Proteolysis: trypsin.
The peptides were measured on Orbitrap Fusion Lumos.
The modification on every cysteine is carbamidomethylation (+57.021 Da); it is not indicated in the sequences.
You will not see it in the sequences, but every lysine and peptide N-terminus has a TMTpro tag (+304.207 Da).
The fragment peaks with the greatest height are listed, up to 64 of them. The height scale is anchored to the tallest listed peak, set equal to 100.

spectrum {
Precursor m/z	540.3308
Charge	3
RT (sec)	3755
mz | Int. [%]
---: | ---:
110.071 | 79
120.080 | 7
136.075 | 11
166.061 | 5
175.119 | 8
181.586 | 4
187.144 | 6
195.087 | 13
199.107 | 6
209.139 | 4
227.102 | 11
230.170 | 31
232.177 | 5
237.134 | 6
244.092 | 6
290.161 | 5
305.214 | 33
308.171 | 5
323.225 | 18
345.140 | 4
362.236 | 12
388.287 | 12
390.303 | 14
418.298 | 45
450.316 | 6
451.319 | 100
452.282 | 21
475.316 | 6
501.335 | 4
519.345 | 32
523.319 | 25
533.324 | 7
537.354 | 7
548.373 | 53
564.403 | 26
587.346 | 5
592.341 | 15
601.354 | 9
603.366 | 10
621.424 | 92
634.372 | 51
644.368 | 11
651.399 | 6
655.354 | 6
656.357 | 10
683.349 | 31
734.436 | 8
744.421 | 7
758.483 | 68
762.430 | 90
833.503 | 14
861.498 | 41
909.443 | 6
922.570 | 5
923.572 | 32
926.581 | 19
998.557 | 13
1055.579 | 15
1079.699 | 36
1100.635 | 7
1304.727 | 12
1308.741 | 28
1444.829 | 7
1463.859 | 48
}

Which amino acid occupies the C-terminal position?
K, that is, lysine.

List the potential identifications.
1. ITN(deam)QVHGLK	99%

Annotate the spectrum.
[(110.071, "H immonium"), (195.087, "internal-HG"), (209.139, "internal-VH-CO"), (237.134, "internal-VH"), (244.092, "internal-N(deam)Q"), (305.214, "tag ion"), (308.171, "internal-HGL"), (345.140, "internal-TN(deam)Q"), (390.303, "a1+"), (418.298, "b1+"), (451.319, "y1+"), (501.335, "b2-H2O+"), (519.345, "b2+"), (564.403, "y2+"), (592.341, "y8-H2O++"), (621.424, "y3+"), (634.372, "b3+"), (734.436, "a4+"), (744.421, "b4-H2O+"), (758.483, "y4+"), (762.430, "b4+"), (833.503, "a5+"), (861.498, "b5+"), (998.557, "b6+"), (1055.579, "b7+"), (1100.635, "y7+")]

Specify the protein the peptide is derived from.
26S proteasome non-ATPase regulatory subunit 7 (Psmd7, P26516), residues 191 to 199.

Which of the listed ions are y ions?
y1, y2, y3, y4 and y7.

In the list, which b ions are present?
b1, b2, b3, b4, b5, b6 and b7.

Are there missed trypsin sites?
Count: 0.